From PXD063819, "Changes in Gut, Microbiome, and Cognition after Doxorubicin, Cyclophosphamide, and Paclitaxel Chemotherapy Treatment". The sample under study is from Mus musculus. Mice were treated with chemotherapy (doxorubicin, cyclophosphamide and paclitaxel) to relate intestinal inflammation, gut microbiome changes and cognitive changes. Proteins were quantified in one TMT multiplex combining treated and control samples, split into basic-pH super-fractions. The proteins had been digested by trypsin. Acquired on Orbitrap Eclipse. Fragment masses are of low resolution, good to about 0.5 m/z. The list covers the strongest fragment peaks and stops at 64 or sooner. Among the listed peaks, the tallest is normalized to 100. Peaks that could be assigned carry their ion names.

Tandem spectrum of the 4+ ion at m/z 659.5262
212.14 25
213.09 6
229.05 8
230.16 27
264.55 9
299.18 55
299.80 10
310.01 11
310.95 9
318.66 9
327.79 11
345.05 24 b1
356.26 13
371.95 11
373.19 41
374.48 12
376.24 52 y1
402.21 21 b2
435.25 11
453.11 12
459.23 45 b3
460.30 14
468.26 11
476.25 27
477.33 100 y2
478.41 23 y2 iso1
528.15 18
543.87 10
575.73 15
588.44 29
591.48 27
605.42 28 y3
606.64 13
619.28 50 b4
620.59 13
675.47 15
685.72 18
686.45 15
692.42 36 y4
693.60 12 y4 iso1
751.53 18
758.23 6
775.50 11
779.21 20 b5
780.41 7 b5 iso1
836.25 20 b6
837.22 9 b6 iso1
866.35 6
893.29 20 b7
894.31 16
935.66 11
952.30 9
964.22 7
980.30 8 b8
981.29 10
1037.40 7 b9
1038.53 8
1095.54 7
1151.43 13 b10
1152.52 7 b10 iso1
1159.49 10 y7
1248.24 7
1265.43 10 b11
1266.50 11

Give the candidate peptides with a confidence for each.
1) [TMT6plex]-DGGC[Carbamidomethyl]C[Carbamidomethyl]GGSGNNPNC[Carbamidomethyl]C[Carbamidomethyl]M[Oxidation]SQTK[TMT6plex] (prob. 0.99)

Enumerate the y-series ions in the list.
y1, y2, y3, y4 and y7.

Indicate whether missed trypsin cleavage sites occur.
Missed sites: 0.

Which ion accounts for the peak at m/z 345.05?
Peak m/z 345.05 -> b1: the first residue (D), charge 1+.